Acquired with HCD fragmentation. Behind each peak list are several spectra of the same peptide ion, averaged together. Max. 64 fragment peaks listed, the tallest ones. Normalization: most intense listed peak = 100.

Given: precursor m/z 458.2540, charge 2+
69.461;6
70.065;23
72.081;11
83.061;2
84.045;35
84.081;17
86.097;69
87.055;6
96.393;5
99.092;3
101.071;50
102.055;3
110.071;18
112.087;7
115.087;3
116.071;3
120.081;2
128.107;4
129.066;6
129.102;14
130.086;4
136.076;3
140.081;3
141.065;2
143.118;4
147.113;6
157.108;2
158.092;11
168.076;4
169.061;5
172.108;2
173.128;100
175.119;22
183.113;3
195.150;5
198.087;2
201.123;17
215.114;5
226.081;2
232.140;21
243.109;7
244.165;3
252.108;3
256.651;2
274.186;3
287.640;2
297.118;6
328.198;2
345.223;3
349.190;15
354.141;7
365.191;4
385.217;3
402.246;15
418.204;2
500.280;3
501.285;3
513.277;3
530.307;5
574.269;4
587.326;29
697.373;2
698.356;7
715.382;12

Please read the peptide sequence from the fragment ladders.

Neutral mass 914.493 Da (precursor m/z 458.2540, 2+).

Start at 19.018 (water plus a proton) and follow the y series from the C-terminus:
y1 175.119: +156.101 = R
y2 232.140: +57.021 = G
y3 345.223: +113.083 = L/I
y4 402.246: +57.023 = G
y5 530.307: +128.061 = Q
y6 587.326: +57.019 = G
y7 715.382: +128.056 = Q
Delta mass, final y ion to intact peptide (MH+): 200.12 = a gap, perhaps L/I + S, or T + V

These steps get as far as (200.12 Da)QGQGLGR, leaving the gaps open. Read L as L or I.

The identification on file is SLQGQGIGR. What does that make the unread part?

- SL: calculated 200.116, observed 200.12
The whole peptide comes to 914.493 Da, against 914.493 measured.

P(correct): 99%
Fragment assignments:
175.119  y1
232.140  y2
345.223  y3
402.246  y4
530.307  y5
587.326  y6
715.382  y7
201.123  b2
157.108  y1-H2O
158.092  y1-NH3
215.114  y2-NH3
328.198  y3-NH3
385.217  y4-NH3
513.277  y5-NH3
698.356  y7-NH3
183.113  b2-H2O
173.128  a2
243.109  int(GQG)
84.045  imm(Q-NH3)
86.097  imm(L/I)
101.071  imm(Q)
112.087  imm(R-NH3)